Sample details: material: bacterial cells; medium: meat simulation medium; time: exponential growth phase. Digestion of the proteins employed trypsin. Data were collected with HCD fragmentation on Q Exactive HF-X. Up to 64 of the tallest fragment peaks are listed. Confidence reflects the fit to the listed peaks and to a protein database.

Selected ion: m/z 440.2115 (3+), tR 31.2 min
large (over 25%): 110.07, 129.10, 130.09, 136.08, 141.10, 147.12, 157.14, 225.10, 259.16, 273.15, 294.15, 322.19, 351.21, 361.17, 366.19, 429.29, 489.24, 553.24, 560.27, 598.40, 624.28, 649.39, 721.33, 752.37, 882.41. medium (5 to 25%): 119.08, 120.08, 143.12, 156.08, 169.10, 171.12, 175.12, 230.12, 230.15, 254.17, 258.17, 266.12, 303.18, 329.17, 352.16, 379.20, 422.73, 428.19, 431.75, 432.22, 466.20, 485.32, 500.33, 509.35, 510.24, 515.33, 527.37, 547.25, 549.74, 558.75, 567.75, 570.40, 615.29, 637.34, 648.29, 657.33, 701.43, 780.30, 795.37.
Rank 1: ALN[Deamidated]HSFTDEQR [98%]
Formula: C55H83N17O21
Theoretical neutral mass: 1317.5949 Da
Precursor mass error: +13.4 ppm
Explained intensity: 18%
Cleavages seen: 8 of 10
Source protein: Coproporphyrin III ferrochelatase (hemH, A0A2X0R689)
Residues: 162-172
Protein's organism: Brochothrix thermosphacta
Measured neutral mass: 1317.613 Da
Matched peaks: y_1 175.12; y_2 303.18; y_3 432.22; y_4 547.25; y_6 795.37; y_7 882.41; y_8²⁺ 510.24; y_9²⁺ 567.75; y_9-H2O²⁺ 558.75; y_10-H2O²⁺ 615.29; a_2 157.14; imm H 110.07; imm F 120.08